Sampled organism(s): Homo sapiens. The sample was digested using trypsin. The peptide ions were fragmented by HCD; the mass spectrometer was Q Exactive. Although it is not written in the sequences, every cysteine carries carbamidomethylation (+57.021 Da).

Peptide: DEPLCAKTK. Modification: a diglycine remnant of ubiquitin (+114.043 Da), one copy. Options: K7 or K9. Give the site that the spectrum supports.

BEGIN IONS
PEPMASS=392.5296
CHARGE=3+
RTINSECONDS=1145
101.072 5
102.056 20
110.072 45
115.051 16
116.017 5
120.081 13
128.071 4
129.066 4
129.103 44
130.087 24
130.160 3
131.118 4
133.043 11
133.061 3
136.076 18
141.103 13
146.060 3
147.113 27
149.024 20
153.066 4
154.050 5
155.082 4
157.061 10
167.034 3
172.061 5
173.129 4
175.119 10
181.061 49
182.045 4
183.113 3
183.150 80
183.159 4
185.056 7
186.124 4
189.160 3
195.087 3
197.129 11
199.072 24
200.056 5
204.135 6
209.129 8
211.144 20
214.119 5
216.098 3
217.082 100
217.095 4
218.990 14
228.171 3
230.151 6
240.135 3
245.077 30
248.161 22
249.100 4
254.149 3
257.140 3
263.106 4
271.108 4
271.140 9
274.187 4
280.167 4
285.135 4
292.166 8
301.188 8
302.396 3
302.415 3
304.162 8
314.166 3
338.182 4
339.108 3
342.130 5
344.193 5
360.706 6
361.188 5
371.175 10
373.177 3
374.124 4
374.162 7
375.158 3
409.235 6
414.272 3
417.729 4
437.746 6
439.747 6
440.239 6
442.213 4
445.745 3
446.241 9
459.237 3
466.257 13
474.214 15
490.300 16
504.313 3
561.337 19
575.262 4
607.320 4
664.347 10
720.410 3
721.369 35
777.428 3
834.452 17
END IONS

K7 fits y1 at 147.113 and y2 at 248.161; the alternative, K9, fails to. The modified residue is K7: DEPLCAK(+114.04)TK.

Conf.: 0.99
Ions assigned:
- y1, 147.113
- y2, 248.161
- y3, 490.300
- y4, 561.337
- y5, 721.369
- y5^2+, 361.188
- y6, 834.452
- y6^2+, 417.729
- y7^2+, 466.257
- b2, 245.077
- b3, 342.130
- y1-18, 129.103
- y1-17, 130.087
- y2-18, 230.151
- a2, 217.082
- int PLC, 371.175
- int PLCA, 442.213
- int CAK(+114.04), 474.214
- int CAK(+114.04)T, 575.262
- imm. E, 102.056
- imm. C(cam), 133.043